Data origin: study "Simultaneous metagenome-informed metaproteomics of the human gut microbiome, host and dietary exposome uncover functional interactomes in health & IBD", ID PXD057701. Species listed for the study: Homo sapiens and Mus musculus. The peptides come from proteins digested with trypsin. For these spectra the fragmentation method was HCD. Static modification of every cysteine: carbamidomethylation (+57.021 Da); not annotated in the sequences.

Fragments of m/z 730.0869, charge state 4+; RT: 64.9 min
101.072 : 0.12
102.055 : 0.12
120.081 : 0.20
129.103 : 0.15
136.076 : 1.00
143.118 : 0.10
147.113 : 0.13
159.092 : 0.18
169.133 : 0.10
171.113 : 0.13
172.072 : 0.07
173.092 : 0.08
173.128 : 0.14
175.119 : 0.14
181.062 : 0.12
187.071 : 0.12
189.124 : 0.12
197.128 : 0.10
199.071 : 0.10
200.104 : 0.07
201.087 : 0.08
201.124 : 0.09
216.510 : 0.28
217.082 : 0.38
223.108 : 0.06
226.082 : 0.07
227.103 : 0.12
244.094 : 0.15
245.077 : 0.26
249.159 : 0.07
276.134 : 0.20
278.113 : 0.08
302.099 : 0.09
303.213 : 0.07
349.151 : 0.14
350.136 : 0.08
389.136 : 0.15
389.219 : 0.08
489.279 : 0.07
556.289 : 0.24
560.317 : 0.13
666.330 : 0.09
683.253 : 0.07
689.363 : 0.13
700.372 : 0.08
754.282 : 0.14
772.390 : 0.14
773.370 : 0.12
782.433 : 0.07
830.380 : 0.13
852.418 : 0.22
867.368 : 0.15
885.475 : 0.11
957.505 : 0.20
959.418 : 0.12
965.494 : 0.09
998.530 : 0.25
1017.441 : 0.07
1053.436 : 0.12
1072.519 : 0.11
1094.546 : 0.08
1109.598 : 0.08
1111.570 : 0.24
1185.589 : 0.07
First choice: DEGNYLDDALM(+15.99)KQDAQELYEAGEKR, 0.90
Mods: oxidation on M11 | Calculated mass: 2916.3083 Da | Species: Mus musculus
Labelled peaks:
| m/z | ion |
|---|---|
| 101.072 | immonium Q |
| 102.055 | immonium E |
| 136.076 | immonium Y |
| 175.119 | y(1) |
| 217.082 | a(2) |
| 245.077 | b(2) |
| 302.099 | b(3) |
| 303.213 | y(2) |
| 389.219 | LM(+15.99)K internal |
| 489.279 | y(4) |
| 560.317 | y(5) |
| 689.363 | y(6) |
| 852.418 | y(7) |
| 965.494 | y(8) |
| 1094.546 | y(9) |